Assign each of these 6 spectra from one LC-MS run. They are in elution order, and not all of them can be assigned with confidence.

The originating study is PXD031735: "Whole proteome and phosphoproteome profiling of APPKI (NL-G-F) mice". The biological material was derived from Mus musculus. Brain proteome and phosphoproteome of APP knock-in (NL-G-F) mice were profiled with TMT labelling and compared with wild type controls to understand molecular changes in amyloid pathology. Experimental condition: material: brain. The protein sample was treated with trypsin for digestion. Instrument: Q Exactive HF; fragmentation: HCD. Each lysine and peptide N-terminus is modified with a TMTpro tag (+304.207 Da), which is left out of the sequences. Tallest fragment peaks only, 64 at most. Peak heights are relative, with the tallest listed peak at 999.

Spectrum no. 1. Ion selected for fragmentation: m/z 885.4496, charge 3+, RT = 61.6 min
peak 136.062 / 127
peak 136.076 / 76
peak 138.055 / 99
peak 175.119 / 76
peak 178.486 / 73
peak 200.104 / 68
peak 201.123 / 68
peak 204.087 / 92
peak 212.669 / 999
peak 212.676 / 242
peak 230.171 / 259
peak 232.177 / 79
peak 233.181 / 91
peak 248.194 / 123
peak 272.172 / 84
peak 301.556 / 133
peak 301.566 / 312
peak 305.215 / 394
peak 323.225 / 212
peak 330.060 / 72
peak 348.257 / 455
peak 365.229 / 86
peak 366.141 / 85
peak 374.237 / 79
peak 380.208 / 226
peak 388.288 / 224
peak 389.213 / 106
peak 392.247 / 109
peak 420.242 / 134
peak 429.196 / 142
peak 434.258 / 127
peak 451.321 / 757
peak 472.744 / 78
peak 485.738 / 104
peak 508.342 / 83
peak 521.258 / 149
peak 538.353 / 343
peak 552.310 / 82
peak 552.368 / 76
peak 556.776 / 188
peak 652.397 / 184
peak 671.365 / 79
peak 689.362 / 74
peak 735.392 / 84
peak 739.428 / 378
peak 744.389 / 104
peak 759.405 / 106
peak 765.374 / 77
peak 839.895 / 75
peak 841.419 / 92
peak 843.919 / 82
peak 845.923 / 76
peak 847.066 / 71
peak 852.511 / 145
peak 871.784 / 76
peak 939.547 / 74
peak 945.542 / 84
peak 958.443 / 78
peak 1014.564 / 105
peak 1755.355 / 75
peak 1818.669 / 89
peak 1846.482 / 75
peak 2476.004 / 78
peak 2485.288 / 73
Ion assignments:
  451.321 y1
  538.353 y2
  652.397 y3
  739.428 y4
  852.511 y5
  939.547 y6
  429.196 b4^2
  485.738 b5^2
  521.258 b6^2
  556.776 b7^2
  759.405 b4-H3PO4
  380.208 b4-H3PO4^2
  1014.564 b7-H3PO4
  671.365 b10-H3PO4^2
  305.215 whole tag
Hits:
1. NRS(ph)DIAAAQQSGMSLSNSK picked at isotope +1 (0.99)

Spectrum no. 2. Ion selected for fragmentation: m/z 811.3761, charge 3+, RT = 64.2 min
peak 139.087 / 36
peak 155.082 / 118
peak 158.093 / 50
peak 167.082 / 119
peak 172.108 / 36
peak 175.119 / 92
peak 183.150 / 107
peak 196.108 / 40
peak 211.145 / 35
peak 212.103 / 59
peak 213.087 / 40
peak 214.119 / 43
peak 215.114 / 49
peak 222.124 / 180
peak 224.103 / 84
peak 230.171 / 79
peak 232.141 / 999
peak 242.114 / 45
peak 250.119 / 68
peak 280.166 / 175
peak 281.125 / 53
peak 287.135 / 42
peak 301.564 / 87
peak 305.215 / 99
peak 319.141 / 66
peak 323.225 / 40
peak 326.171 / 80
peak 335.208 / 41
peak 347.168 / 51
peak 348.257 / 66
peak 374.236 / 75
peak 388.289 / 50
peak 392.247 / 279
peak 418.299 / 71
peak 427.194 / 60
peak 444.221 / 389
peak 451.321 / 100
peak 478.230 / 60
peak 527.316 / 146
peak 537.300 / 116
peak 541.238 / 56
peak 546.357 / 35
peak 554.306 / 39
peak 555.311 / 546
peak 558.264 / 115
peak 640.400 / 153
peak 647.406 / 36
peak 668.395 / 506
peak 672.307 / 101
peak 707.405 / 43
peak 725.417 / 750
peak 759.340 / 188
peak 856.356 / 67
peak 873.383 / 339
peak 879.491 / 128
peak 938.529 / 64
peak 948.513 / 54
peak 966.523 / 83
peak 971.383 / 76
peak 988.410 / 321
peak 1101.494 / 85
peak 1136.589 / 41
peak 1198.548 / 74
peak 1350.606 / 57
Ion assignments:
  175.119 y1
  232.141 y2
  347.168 y3
  444.221 y4
  558.264 y5
  672.307 y6
  759.340 y7
  873.383 y8
  988.410 y9
  1101.494 y10
  1198.548 y11
  392.247 b1
  555.311 b2
  668.395 b3
  725.417 b4
  879.491 b6
  966.523 b7
  158.093 y1-NH3
  215.114 y2-NH3
  427.194 y4-NH3
  541.238 y5-NH3
  856.356 y8-NH3
  971.383 y9-NH3
  537.300 b2-H2O
  707.405 b4-H2O
  948.513 b7-H2O
  1136.589 b9-H3PO4
  527.316 a2
  640.400 a3
  938.529 a7
  155.082 internal GP
  183.150 internal PL-CO
  211.145 internal PL
  212.103 internal NP
  213.087 internal PN(deam)
  224.103 internal PGS-H2O
  242.114 internal PGS
  326.171 internal PLD
  305.215 whole tag
Hits:
1. SYLGPGST(ph)SPLDNSNNPN(deam)GR (0.90)

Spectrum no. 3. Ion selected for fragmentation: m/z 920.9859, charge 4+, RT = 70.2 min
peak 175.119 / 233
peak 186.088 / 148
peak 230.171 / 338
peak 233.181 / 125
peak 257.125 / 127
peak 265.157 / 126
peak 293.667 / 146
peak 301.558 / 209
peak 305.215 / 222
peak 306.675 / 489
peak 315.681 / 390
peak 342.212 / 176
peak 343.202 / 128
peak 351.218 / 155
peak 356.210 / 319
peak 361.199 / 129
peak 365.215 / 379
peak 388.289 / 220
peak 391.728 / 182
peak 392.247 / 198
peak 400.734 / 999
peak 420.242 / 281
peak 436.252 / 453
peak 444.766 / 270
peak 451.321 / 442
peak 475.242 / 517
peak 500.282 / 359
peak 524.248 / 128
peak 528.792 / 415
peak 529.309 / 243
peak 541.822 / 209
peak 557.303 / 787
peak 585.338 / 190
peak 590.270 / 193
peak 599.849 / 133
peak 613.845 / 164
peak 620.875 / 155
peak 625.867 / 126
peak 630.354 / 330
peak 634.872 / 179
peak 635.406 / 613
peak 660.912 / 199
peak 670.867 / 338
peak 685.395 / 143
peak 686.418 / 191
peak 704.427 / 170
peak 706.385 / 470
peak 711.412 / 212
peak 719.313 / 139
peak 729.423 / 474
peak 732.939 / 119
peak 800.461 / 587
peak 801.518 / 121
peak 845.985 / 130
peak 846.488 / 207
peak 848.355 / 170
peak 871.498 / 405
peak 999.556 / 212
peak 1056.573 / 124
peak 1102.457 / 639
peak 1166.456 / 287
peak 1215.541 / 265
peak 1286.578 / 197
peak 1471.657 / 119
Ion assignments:
  451.321 y1
  635.406 y3
  420.242 b1
  541.822 b4^2
  585.338 b5^2
  634.872 b6^2
  685.395 b7^2
  704.427 y4-H3PO4
  660.912 y7-H3PO4^2
  732.939 y9-H3PO4^2
  845.985 y11-H3PO4^2
  625.867 b6-H2O^2
  392.247 a1
  305.215 whole tag
  846.488 y11-H3PO4^2 iso1
Hits:
1. DKTESVTSGPLS(ph)PEGSPSKS(ph)PSK picked at isotope +2 (0.60)
2. DKTESVTS(ph)GPLSPEGSPSKS(ph)PSK picked at isotope +2 (0.20)
Localization is not certain.

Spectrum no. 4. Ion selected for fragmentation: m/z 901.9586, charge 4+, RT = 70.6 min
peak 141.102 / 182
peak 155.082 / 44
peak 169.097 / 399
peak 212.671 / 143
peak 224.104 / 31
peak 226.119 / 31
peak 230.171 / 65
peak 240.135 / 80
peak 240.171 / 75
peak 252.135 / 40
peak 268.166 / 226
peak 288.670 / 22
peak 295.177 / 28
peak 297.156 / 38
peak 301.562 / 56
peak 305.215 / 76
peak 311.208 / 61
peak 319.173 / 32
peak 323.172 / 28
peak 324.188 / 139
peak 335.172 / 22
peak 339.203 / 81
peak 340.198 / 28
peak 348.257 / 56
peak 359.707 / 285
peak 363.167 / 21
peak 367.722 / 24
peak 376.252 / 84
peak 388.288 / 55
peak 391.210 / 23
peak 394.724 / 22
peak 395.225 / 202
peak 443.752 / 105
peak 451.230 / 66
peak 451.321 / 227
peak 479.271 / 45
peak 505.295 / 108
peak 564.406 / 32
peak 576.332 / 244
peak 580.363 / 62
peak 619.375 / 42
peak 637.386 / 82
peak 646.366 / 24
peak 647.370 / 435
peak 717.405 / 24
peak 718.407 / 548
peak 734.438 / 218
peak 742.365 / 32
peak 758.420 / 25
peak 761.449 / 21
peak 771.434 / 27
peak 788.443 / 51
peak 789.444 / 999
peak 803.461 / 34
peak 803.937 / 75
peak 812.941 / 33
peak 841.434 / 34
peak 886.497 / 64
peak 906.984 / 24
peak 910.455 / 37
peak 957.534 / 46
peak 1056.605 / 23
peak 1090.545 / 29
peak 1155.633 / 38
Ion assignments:
  451.321 y1
  580.363 y2
  637.386 y3
  734.438 y4
  367.722 y4^2
  376.252 b1
  505.295 b2
  576.332 b3
  647.370 b4
  718.407 b5
  789.444 b6
  886.497 b7
  957.534 b8
  1056.605 b9
  619.375 y3-H2O
  717.405 y4-NH3
  803.461 y5-H3PO4
  771.434 b6-H2O
  348.257 a1
  761.449 a6
  141.102 internal AP-CO
  155.082 internal PG
  169.097 internal AP
  226.119 internal QP
  240.135 internal AAP
  252.135 internal PGP
  268.166 internal PAV
  297.156 internal PAQ
  323.172 internal APGP
  339.203 internal APAV
  391.210 internal PGHV
  451.230 internal PGPAQ
  305.215 whole tag
Hits:
1. AEAAAAPAVAPGPAQPGHVS(ph)PTPATTS(ph)PGEK picked at isotope +1 (0.40)
2. AEAAAAPAVAPGPAQPGHVSPT(ph)PATTS(ph)PGEK picked at isotope +1 (0.25)
3. AEAAAAPAVAPGPAQPGHVSPTPAT(ph)TS(ph)PGEK picked at isotope +1 (0.05)
4. AEAAAAPAVAPGPAQPGHVSPTPATT(ph)S(ph)PGEK picked at isotope +1 (0.05)
Localization is not certain.

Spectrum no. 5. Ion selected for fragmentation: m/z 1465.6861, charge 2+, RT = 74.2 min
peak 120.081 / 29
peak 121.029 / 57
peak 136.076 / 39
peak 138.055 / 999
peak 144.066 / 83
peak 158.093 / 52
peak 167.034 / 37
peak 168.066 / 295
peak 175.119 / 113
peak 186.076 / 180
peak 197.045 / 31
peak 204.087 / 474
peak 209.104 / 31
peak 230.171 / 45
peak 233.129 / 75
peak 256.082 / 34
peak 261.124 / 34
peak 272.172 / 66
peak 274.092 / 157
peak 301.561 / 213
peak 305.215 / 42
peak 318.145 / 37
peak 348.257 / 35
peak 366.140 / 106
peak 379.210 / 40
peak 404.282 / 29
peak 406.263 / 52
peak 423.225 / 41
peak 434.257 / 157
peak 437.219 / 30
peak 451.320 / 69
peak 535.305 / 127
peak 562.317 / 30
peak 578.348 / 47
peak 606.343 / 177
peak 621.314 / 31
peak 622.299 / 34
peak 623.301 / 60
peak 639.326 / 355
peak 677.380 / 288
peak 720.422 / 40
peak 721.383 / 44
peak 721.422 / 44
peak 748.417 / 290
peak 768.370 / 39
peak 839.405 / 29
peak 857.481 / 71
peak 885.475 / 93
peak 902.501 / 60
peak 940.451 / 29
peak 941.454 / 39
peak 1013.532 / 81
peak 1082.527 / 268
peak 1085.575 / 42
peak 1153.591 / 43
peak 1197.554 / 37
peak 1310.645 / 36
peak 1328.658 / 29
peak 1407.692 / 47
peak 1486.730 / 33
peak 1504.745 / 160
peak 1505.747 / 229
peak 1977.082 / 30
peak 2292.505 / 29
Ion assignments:
  175.119 y1
  379.210 y3
  639.326 y5
  768.370 y6
  839.405 y7
  940.451 y8
  1082.527 y10
  1197.554 y11
  1310.645 y12
  1407.692 y13
  1504.745 y14
  434.257 b1
  535.305 b2
  606.343 b3
  677.380 b4
  748.417 b5
  885.475 b6
  1013.532 b7
  158.093 y1-NH3
  622.299 y5-NH3
  1486.730 y14-H2O
  1153.591 b9-H2O
  406.263 a1
  578.348 a3
  720.422 a5
  857.481 a6
  209.104 internal AH
  233.129 internal PY-CO
  261.124 internal PY
  318.145 internal PYG
  423.225 internal PPID
  120.081 immonium F
  136.076 immonium Y
  305.215 whole tag
  623.301 y5-NH3 iso1
  721.422 a5 iso1
  941.454 y8 iso1
  1505.747 y14 iso1
Hits:
1. ETAAAHQASSS(ph)PPIDAATAEPYGFR picked at isotope +1 (0.70)
2. ETAAAHQAS(ph)SSPPIDAATAEPYGFR picked at isotope +1 (0.20)
3. ETAAAHQASS(ph)SPPIDAATAEPYGFR picked at isotope +1 (0.10)
Localization is not certain.

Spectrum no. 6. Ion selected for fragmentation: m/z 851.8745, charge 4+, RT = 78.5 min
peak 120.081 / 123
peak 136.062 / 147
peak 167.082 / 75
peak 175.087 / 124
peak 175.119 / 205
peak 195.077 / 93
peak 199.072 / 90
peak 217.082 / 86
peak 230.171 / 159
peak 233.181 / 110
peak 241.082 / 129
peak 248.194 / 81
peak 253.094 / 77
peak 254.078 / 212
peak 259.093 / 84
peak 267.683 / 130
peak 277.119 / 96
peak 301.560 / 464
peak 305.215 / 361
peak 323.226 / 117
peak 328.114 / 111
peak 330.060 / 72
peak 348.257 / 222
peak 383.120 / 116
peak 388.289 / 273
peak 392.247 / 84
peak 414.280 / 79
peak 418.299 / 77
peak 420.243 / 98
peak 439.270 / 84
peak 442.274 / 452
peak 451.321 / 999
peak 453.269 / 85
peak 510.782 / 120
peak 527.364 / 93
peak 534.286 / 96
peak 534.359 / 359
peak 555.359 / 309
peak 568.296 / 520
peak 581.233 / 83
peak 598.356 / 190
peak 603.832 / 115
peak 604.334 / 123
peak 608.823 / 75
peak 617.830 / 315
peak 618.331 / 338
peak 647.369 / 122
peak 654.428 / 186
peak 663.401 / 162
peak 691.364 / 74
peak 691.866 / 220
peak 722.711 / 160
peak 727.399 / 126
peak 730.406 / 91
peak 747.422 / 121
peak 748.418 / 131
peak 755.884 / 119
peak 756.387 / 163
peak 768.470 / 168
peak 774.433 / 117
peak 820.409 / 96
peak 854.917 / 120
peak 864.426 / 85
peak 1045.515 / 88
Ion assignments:
  451.321 y1
  598.356 y2
  727.399 y3
  442.274 b1
  555.359 b2
  654.428 b3
  768.470 b4
  453.269 b5^2
  510.782 b6^2
  568.296 b7^2
  617.830 b8^2
  691.364 b9^2
  755.884 b10^2
  820.409 b11^2
  534.359 y2-CH4SO
  663.401 y3-CH4SO
  608.823 b8-H2O^2
  854.917 b12-H3PO4^2
  414.280 a1
  527.364 a2
  120.081 immonium F
  305.215 whole tag
  618.331 b8^2 iso1
  691.866 b9^2 iso1
  756.387 b10^2 iso1
Hits:
1. HIVNHDDVFEES(ph)EELS(ph)SDEEM(ox)K picked at isotope +2 (0.45)
2. HIVNHDDVFEES(ph)EELSS(ph)DEEM(ox)K picked at isotope +2 (0.40)
3. HIVNHDDVFEESEELS(ph)S(ph)DEEM(ox)K picked at isotope +2 (0.10)
Localization is not certain.